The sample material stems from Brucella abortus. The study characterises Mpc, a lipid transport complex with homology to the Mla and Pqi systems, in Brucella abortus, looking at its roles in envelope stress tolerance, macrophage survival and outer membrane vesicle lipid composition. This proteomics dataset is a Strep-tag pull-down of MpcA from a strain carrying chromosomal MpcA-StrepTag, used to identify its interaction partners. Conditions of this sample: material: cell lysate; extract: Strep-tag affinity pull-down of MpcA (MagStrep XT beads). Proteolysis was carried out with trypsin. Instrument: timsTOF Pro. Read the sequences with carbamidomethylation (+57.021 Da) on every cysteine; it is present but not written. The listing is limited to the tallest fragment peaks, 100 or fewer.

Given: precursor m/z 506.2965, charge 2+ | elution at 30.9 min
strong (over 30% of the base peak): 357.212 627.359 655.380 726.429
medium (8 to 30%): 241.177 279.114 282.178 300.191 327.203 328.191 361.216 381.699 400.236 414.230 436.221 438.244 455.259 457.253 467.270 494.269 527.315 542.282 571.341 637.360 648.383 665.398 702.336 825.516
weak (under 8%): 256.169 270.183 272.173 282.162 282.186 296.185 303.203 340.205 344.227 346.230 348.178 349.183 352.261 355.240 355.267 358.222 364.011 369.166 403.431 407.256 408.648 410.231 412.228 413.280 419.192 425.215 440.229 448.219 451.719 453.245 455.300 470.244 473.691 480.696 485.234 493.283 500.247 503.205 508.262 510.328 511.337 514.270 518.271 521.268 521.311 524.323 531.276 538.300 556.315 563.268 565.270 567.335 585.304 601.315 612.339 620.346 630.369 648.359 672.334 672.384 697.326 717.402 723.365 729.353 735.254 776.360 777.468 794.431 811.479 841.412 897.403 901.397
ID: TVVLNQPIQ, 98%
Mods: none
Chemical formula: C45H78N12O14
Matched intensity: 16%
Species: Brucella abortus
Identified fragments:
mz,ion
357.212,y3
811.479,y7
300.191,b3
413.280,b4
527.315,b5
655.380,b6
794.431,y7-NH3
282.178,b3-H2O
637.360,b6-H2O